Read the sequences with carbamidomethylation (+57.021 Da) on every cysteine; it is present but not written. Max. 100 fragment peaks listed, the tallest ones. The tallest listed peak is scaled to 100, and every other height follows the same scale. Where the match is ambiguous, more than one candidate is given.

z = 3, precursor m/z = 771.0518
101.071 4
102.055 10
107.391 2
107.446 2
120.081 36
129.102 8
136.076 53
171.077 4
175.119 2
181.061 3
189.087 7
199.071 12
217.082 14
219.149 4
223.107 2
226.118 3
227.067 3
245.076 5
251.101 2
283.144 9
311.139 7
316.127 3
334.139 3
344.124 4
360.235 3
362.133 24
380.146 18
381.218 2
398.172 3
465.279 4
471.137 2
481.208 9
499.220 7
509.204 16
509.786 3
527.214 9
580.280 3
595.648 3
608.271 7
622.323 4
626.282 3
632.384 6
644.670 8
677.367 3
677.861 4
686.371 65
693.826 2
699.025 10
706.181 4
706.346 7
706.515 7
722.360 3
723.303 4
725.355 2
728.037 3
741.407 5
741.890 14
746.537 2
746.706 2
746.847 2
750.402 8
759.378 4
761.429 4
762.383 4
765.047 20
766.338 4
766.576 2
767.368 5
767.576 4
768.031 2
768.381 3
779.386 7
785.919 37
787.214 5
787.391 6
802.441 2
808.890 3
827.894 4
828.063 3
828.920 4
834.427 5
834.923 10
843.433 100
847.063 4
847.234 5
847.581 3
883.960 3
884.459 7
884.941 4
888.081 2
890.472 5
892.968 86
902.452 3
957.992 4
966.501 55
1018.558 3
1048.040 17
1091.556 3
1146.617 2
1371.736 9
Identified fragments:
  101.07 imm Q
  102.06 a1
  120.08 imm F
  129.10 y1-18
  136.08 imm Y
  189.09 a2
  199.07 b2-18
  217.08 b2
  223.11 SY-28 internal
  226.12 QP internal
  251.10 SY internal
  283.14 YF-28 internal
  311.14 YF internal
  360.24 y3
  362.13 b3-18
  380.15 b3
  381.22 y7^2+
  398.17 SYF internal
  499.22 a4
  509.20 b4-18
  509.79 y9^2+
  527.21 b4
  608.27 b5-18
  626.28 b5
  632.38 y6
  644.67 y17^3+
  677.37 y12-18^2+
  677.86 y12-17^2+
  686.37 y12^2+
  699.03 y18^3+
  723.30 b6-18
  728.04 y19^3+
  741.89 y13-17^2+
  750.40 y13^2+
  761.43 y7
  765.05 precursor-18^3+
  785.92 y14^2+
  834.43 y15-18^2+
  834.92 y15-17^2+
  843.43 y15^2+
  883.96 y16-18^2+
  884.46 y16-17^2+
  890.47 y8
  892.97 y16^2+
  957.99 y17-17^2+
  966.50 y17^2+
  1018.56 y9
  1048.04 y18^2+
  1091.56 y19^2+
  1146.62 y10
  1371.74 y12
Shortlist:
* ESYFVDAQPQQKEEGSKGRK [confident]
Modifications: none; Formula: C99H155N29O35; Monoisotopic mass: 2310.1240 Da; Bond coverage: 14 of 19; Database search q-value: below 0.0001; Observed mass: 2310.134 Da; Stretches of unproven order: P9-Q10, G15-K17, G18-K20

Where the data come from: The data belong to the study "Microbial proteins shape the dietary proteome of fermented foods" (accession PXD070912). Experimental condition: material: tempeh; extract: SDS lysate, S-Trap tryptic peptides. Peptides were generated by digestion with trypsin. Instrument used: Orbitrap Exploris 480. Fragmentation used: HCD.